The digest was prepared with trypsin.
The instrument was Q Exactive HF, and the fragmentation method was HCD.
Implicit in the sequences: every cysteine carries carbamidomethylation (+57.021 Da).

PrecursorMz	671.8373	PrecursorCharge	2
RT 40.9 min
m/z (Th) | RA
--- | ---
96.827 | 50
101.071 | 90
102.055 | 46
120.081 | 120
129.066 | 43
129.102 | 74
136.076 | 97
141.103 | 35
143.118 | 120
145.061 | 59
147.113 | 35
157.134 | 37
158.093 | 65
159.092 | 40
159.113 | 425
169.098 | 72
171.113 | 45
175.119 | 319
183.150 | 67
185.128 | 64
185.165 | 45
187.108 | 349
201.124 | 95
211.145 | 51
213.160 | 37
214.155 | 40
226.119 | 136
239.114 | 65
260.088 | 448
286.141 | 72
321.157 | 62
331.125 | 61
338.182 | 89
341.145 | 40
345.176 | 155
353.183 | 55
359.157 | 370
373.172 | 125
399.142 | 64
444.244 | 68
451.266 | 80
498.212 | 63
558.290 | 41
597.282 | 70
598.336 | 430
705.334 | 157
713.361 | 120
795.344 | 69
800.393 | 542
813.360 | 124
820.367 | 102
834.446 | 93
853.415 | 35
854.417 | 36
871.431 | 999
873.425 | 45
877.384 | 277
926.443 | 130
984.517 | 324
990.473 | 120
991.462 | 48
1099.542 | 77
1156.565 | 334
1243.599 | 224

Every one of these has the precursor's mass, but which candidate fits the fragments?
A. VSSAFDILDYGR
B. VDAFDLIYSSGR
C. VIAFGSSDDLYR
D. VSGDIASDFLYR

VSGDIASDFLYR, option D. Matched fragment ions of the b and y series: 5 for A, 3 for B, 5 for C and 13 for D.

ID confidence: 0.99
Marked peaks: 871.431 -> y7 | 800.393 -> y6 | 260.088 -> int SGD | 598.336 -> y4 | 159.113 -> a2 | 359.157 -> b4 | 187.108 -> b2 | 1156.565 -> y10 | 984.517 -> y8 | 175.119 -> y1 | 1243.599 -> y11 | 226.119 -> b3-H2O | 373.172 -> int SGDI | 713.361 -> y5 | 120.081 -> F immonium | 136.076 -> Y immonium | 338.182 -> y2 | 451.266 -> y3 | 1099.542 -> y9 | 169.098 -> b2-H2O | 286.141 -> int GDI | 158.093 -> y1-NH3 | 185.128 -> int IA | 321.157 -> y2-NH3 | 145.061 -> int SG | 341.145 -> b4-H2O | 157.134 -> int IA-CO | 854.417 -> y7-H2O iso1 | 853.415 -> y7-H2O